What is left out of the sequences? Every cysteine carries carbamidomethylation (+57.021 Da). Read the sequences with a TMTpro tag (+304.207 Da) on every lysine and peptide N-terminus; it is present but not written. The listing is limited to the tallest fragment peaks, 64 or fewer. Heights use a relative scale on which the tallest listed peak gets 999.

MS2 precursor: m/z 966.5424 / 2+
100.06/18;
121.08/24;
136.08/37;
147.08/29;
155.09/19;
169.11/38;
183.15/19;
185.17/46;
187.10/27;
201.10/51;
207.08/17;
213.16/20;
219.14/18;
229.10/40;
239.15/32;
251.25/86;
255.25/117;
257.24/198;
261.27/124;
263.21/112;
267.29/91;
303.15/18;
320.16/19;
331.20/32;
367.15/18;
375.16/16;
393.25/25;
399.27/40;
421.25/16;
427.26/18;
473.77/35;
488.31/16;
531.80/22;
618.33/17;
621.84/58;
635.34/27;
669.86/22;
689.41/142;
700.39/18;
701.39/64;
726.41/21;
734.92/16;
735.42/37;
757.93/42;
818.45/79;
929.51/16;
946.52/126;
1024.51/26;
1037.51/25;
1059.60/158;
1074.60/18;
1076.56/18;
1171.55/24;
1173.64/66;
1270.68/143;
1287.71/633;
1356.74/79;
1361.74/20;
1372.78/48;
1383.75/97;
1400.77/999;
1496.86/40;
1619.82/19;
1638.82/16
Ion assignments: {"1400.77": "b10", "1059.60": "b7", "1270.68": "b9-NH3", "689.41": "b4", "946.52": "b6", "1383.75": "b10-NH3", "818.45": "b5", "1173.64": "b8", "185.17": "internal LV-CO", "213.16": "internal LV", "320.16": "y3", "207.08": "y2", "929.51": "b6-NH3"}
Call: IDGVEQLNNILVIGM
Probability correct: 0.99
Not ruled out: none close
Mods: only the fixed ones | Chemical formula: C79[13C]7H147N19[15N]2O26S | Theoretical neutral mass: 1931.0722 Da | Error: -1.0 ppm | Matched intensity: 42% | Bond coverage: 8 of 14 | From protein: Vesicle-fusing ATPase (NSF, P18708) | Position in protein: 358-372 | Measured neutral mass: 1931.070 Da | Residues whose order the peaks leave open: I1-V4, N9-I10, L11-V12, G14-M15

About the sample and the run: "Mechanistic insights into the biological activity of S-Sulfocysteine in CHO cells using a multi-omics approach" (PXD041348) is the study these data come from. The sample analysed here came from Cricetulus griseus. Conditions of this sample: run type: fraction series; strain: CHO-K1 GS; material: cells; extract: tryptic peptides, high pH reversed-phase fraction; fraction: fraction 3. Peptides were generated by digestion with trypsin. MS instrument: timsTOF Pro.